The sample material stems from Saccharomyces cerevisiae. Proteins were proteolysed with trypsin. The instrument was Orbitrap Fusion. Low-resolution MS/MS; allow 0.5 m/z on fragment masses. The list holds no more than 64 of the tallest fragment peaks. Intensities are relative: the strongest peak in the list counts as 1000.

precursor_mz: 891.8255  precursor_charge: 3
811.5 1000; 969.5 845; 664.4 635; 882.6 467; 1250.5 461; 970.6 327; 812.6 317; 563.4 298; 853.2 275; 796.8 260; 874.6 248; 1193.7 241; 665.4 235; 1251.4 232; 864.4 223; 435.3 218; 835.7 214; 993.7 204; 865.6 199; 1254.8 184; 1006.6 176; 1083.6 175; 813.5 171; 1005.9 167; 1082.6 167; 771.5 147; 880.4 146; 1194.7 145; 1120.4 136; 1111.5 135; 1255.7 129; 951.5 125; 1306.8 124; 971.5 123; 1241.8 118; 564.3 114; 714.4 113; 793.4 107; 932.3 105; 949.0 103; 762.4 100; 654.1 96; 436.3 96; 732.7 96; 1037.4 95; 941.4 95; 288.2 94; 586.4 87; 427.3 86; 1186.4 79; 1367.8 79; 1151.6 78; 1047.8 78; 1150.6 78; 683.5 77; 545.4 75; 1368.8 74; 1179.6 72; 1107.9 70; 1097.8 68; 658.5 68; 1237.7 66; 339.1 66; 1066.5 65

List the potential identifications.
1. AELIKPIQNGEIID(+57.02)ISAFTQFLR (prob. 90%)

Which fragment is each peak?
y2 288.2, b4 427.3, y3 435.3, y4-H2O 545.4, y4 563.4, y4 isotope 564.3, b12++ 654.1, y5 664.4, y5 isotope 665.4, y6-H2O 793.4, y6 811.5, y6 isotope 812.6, b15++ 853.2, y7 882.6, b17++ 932.3, y8-H2O 951.5, y8 969.5, y8 isotope 970.6, b18++ 1005.9, y9 1082.6, b20++ 1120.4, b11 or b21++ 1193.7, y10-NH3 1237.7, b22++ 1250.5, y10 1254.8, y10 isotope 1255.7, b12 1306.8, y11 1367.8, y11 isotope 1368.8

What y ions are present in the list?
y2, y3, y4, y5, y6, y7, y8, y9, y10 and y11.